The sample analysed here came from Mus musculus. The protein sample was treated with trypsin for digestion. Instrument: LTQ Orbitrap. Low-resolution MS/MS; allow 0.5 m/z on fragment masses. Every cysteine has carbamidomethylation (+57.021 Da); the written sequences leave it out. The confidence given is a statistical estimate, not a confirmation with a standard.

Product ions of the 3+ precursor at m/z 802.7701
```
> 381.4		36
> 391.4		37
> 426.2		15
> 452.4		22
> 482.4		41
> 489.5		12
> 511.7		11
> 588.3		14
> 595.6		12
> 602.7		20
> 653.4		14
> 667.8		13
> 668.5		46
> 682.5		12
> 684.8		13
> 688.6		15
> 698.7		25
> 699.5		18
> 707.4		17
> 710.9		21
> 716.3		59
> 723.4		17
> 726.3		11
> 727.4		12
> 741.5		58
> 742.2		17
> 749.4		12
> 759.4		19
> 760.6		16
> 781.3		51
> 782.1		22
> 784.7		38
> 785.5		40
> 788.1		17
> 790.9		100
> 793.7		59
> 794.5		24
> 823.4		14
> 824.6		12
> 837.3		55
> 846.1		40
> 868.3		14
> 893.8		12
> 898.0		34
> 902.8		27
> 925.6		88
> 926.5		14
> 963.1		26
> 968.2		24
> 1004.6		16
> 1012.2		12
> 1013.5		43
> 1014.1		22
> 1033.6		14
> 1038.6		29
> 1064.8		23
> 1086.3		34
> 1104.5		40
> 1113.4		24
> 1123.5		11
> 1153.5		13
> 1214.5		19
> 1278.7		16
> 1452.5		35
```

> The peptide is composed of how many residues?
Number of residues: 22.

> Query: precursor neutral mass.
The m/z less the proton mass (1.00728), all multiplied by 3, is 2405.288 Da.

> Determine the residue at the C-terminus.
Arginine, written R.

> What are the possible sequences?
* QLTEMLPSILNQLGADSLTSLR[Label:13C(6)] - 0.99

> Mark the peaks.
- y3 +SLR[Label:13C(6)], 381.4
- y4 +T, 482.4
- y5 +L, 595.6
- y6 +S, 682.5
- y8 +AD, 868.3
- y9 +G, 925.6
- y10 +L, 1038.6
- y16(2+), 846.1
- y17(2+) +L, 902.8
- y18(2+) +M, 968.2
- b6, 716.3
- b12(2+), 684.8
- b13(2+) +L, 741.5
- b18(2+), 963.1
- b19-H2O(2+), 1004.6
- b21-H2O(2+), 1104.5
- b9 or b19(2+), 1013.5
- y9 13C, 926.5

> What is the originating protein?
Transcription factor BTF3 (Btf3, Q64152), residues 140 to 161.

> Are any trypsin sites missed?
Missed sites: 0.

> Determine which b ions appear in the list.
b6, b12, b13 and b18.